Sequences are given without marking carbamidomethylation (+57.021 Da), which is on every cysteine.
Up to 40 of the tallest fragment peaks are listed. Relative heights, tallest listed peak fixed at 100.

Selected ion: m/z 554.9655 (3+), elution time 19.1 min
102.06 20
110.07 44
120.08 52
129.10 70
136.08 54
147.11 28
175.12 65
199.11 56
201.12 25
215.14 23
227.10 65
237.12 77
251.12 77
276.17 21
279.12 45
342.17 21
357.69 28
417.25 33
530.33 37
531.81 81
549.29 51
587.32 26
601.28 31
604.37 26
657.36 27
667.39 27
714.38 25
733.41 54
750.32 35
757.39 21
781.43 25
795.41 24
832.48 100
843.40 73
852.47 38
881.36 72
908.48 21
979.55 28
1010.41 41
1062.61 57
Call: KDDIEPLANHLIER
How sure: 0.99
Calculated monoisotopic mass: 1661.8737 Da | Intensity explained: 35% | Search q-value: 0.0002
Marked peaks: {"175.12": "y1", "417.25": "y3", "530.33": "y4", "667.39": "y5", "781.43": "y6", "852.47": "y7", "1062.61": "y9", "531.81": "y9²⁺", "601.28": "b5", "587.32": "y10-H2O²⁺", "227.10": "b2-NH3", "549.29": "prec-NH3³⁺", "102.06": "imm E", "110.07": "imm H"}
Probable second peptide in the scan: MFVEVGTTVK, charge 2, m/z 555.80; its peaks: y1 147.11, b2 279.12, y6 604.37, y7 733.41, y8 832.48, y9 979.55

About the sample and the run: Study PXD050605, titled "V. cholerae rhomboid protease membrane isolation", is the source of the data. The sample derives from Vibrio cholerae O1 biovar El Tor str. N16961. Recorded for this sample: strain: N16961; material: membrane fraction; fraction: gel band 10. Peptides were produced with trypsin as the protease. The experiment used Orbitrap Fusion Lumos as its mass spectrometer.